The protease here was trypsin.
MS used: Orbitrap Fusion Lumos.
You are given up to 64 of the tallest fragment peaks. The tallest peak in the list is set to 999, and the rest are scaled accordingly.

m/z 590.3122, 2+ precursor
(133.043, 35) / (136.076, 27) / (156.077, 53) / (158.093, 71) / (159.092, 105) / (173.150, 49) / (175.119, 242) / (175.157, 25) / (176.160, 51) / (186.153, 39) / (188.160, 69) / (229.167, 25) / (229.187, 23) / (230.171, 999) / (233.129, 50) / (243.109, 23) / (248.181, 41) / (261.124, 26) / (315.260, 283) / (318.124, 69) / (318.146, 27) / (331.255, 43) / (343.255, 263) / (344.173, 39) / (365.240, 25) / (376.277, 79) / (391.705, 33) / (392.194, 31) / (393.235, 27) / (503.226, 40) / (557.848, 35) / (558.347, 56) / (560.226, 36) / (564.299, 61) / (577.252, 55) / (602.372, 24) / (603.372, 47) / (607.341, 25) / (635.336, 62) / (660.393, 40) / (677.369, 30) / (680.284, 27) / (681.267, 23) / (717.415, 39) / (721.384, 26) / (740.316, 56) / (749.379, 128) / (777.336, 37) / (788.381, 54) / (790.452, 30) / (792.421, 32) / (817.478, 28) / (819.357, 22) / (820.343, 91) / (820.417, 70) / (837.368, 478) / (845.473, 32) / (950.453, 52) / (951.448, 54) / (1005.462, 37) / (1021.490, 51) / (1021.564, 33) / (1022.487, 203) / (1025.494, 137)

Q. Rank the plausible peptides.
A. [TMT6plex]-LPYGGQC[Carbamidomethyl]R (prob. 99%)

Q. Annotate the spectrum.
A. 230.171 -> tag ion, 837.368 -> y7, 315.260 -> a1, 343.255 -> b1, 175.119 -> y1, 820.343 -> y7-NH3, 158.093 -> y1-NH3, 318.124 -> y2-NH3, 740.316 -> y6, 577.252 -> y5, 603.372 -> b3, 660.393 -> b4, 503.226 -> int PYGGQ, 717.415 -> b5, 560.226 -> y5-NH3, 133.043 -> Imm-C(cam), 845.473 -> b6, 817.478 -> a6, 318.146 -> int PYG, 136.076 -> Imm-Y, 243.109 -> int GGQ

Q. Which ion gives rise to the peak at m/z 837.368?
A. m/z 837.368 is y7: the last 7 residues (PYGGQCR), charge 1+.

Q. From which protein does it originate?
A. Laminin subunit beta-2 (Lamb2, Q61292), residues 919 to 926.